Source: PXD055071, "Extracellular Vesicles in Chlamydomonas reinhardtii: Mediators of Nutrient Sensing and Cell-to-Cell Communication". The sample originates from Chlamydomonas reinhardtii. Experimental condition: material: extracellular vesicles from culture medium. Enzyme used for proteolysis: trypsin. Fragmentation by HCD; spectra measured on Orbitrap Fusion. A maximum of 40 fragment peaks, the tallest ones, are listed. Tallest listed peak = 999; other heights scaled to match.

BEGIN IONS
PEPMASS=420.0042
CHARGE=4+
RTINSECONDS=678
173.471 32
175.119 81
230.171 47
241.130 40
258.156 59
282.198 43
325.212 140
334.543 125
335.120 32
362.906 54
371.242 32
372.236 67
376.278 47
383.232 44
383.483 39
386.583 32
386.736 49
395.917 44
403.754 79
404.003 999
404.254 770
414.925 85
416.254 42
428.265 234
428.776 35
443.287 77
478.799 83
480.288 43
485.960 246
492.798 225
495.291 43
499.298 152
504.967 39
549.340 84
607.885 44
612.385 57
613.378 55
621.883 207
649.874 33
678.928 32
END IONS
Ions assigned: y1 (175.119); b4+++ (334.543); b5+++ (372.236); b6+++ (395.917); b7++ (621.883); b7+++ (414.925); y2-CH4SO (258.156); y3-CH4SO (371.242); y4-CH4SO (428.265); y5-CH4SO (499.298); y6-CH4SO (612.385); b4-NH3++ (492.798); b5-NH3++ (549.340); parent-CH4SO++++ (404.003); tag ion (230.171); parent-CH4SO++++ isotope (404.254)
Assignment: [+229.1629]-K[+229.1629]REELAGLM[+15.9949]R (about even)
Neutral mass: 1675.988 Da